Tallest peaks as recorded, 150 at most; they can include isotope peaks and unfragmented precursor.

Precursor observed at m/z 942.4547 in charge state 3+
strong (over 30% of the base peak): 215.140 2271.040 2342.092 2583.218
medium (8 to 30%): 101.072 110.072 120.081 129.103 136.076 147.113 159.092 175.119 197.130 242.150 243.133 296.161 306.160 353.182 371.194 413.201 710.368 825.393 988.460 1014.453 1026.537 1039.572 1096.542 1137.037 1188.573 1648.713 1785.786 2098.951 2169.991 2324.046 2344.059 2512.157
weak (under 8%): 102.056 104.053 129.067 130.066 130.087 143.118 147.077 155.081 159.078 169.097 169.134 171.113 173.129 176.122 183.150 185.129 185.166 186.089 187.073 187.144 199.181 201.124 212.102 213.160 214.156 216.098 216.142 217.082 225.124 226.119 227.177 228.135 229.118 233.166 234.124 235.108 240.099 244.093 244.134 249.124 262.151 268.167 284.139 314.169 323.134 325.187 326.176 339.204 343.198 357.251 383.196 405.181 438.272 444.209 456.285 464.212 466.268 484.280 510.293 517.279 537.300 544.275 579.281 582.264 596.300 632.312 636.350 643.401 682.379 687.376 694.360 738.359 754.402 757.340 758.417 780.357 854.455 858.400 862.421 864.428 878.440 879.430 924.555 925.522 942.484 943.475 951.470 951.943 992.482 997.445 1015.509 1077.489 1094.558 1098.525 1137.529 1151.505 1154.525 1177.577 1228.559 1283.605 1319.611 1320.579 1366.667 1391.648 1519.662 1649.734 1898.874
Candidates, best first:
* EIAGIATAAELHEEAMTVYDKFEMR - 0.99
PTMs: none; Molecular formula: C123H193N31O41S2; Protein: Clathrin heavy chain (Tb10.70.0830, Q38B01); Residues the ladder does not order: E1-I2, E14-A15, F22-E23
Assignments: y1 175.119, y2 306.160, y4 582.264, y5 710.368, y6 825.393, y6^2 413.201, y7 988.460, y8^2 544.275, y9 1188.573, y10 1319.611, y12 1519.662, y13 1648.713, y14 1785.786, y15 1898.874, y16^2 1014.453, y17 2098.951, y18 2169.991, y19 2271.040, y20 2342.092, y22 2512.157, y23 2583.218, b2 243.133, b3 314.169, b4 371.194, b5 484.280, y20-H2O 2324.046, y23-NH3^2 1283.605, b2-H2O 225.124, b3-H2O 296.161, b4-H2O 353.182, b5-H2O 466.268, b6-H2O 537.300, a1 102.056, a2 215.140, a4 343.198, AG-CO internal 101.072, AG internal 129.067, GI-CO internal 143.118, GI internal 171.113, TV-CO internal 173.129, IA internal 185.129, TV internal 201.124, IAG internal 242.150, Imm-M 104.053, Imm-H 110.072, Imm-F 120.081, Imm-Y 136.076, y1 iso1 176.122, a2 iso1 216.142, b2 iso1 244.134

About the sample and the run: Biological source: Trypanosoma brucei. Sample details: material: cells; time: bloodstream form. Digestion of the proteins employed trypsin. Spectra were acquired on Q Exactive. Where isotope peaks gave a fragment's charge, it was converted to its singly charged m/z.